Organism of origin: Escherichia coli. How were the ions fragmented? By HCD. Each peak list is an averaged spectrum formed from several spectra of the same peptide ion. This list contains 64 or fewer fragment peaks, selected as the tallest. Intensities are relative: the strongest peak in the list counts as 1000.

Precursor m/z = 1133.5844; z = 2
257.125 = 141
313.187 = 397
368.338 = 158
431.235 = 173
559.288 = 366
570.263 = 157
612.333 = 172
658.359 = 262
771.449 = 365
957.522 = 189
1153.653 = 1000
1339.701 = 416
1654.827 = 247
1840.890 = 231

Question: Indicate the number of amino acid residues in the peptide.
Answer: 19 residues long.

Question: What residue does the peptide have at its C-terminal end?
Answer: Arginine, written R.

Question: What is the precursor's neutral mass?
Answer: Mass (neutral) 2265.154 Da, computed as (m/z − 1.00728) × 2.

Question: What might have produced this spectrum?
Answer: ALQIGEWQ[Deamidated]GEPVWLVQQQR (prob. 99%)

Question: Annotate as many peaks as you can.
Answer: {"int. QQ": 257.125, "b3": 313.187, "y3": 431.235, "y4": 559.288, "b6": 612.333, "y5": 658.359, "y6": 771.449, "y7": 957.522, "y9": 1153.653, "y11": 1339.701, "y13": 1654.827, "y15": 1840.890}